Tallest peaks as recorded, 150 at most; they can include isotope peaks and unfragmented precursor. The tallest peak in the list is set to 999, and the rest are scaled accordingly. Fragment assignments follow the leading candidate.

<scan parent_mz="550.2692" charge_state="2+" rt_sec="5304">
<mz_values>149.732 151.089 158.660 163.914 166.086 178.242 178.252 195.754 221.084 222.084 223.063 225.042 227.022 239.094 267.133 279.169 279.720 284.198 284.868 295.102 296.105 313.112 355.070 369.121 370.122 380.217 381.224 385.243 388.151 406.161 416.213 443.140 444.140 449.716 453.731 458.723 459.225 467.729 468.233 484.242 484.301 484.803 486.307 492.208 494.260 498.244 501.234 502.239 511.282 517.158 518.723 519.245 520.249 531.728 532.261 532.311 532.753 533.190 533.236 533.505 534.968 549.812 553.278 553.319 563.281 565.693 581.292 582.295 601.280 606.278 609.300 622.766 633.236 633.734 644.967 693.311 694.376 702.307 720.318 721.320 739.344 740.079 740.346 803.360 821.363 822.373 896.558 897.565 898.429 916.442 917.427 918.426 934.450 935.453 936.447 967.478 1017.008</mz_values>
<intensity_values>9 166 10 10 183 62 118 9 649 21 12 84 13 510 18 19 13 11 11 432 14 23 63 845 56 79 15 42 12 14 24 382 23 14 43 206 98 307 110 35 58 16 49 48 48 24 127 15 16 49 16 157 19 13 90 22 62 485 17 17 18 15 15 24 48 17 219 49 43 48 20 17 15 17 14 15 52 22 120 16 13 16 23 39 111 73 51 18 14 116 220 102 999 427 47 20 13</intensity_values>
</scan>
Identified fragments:
166.086 y1
279.169 y2
380.217 y3
494.260 y4
581.292 y5
694.376 y6
406.161 b3
519.245 b4
606.278 b5
720.318 b6
821.363 b7
934.450 b8
563.281 y5-H2O
388.151 b3-H2O
501.234 b4-H2O
702.307 b6-H2O
803.360 b7-H2O
916.442 b8-H2O
917.427 b8-NH3
416.213 internal ISNT
381.224 y3 iso1
502.239 b4-H2O iso1
520.249 b4 iso1
582.295 y5 iso1
721.320 b6 iso1
822.373 b7 iso1
918.426 b8-NH3 iso1
935.453 b8 iso1
Peptide: EEFISNTLF (99%)
Modifications: none; Calculated monoisotopic mass: 1098.5233 Da; Precursor mass error: +0.5 ppm; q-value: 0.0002; Protein match: Coiled-coil domain-containing protein 6 (CCDC6, Q16204); Organism: Homo sapiens; Measured neutral mass: 1098.524 Da; Residues the ladder does not order: E1-F3

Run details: The sample is from Homo sapiens. Keep in mind that nobody digested this sample with a protease before measuring it. Precursors were fragmented using CID.